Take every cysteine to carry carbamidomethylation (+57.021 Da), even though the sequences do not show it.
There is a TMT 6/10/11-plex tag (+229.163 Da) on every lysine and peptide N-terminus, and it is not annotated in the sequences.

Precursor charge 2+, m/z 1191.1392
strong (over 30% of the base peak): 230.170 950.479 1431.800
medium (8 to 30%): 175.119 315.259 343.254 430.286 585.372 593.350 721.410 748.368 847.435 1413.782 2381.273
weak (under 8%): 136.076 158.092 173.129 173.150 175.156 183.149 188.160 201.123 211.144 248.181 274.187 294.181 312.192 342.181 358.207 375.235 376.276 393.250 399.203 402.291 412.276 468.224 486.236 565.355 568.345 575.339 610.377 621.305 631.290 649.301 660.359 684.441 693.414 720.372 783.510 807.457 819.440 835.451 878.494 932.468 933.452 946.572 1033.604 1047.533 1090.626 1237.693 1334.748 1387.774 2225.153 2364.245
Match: LSYQNDPPFGSYVVPITVR (very high)
Modified residues: only the fixed ones | Formula: C108[13C]4H170N25[15N]O31 | Theoretical neutral mass: 2380.2630 Da | Mass error: +0.4 ppm | Bonds covered: 17 of 18 | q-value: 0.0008 | Species: Homo sapiens
Ions assigned: y1 = 175.12, y2 = 274.19, y3 = 375.24, y5 = 585.37, y6 = 684.44, y7 = 783.51, y8 = 946.57, y9 = 1033.60, y10 = 1090.63, y11 = 1237.69, y12 = 1334.75, y13 = 1431.80, b1 = 343.25, b2 = 430.29, b3 = 593.35, b4 = 721.41, b5 = 835.45, b6 = 950.48, b7 = 1047.53, y1-NH3 = 158.09, y3-NH3 = 358.21, y5-NH3 = 568.35, y13-H2O = 1413.78, b2-H2O = 412.28, b3-H2O = 575.34, b6-H2O = 932.47, b6-NH3 = 933.45, a1 = 315.26, a2 = 402.29, a3 = 565.36, a4 = 693.41, a5 = 807.46, precursor = 2381.27, int TV-CO = 173.13, int PI-CO = 183.15, int TV = 201.12, int PI = 211.14, int PIT-H2O = 294.18, int PIT = 312.19, int PPF = 342.18, int PPFG = 399.20, int PPFGS = 486.24, int PPFGSY = 649.30, imm(Y) = 136.08, cleaved tag = 230.17

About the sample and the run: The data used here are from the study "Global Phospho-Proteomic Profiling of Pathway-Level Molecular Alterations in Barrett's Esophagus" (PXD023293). The sample was sourced from Homo sapiens. Conditions of this sample: material: esophageal biopsy; multiplexed: Barrett's esophagus, paired adjacent normal and non-Barrett's control biopsies. Digestion of the proteins employed trypsin. The mass spectrometer was Q Exactive HF-X. Multiply charged fragments may be listed at their singly charged m/z, since the data were charge-deconvoluted.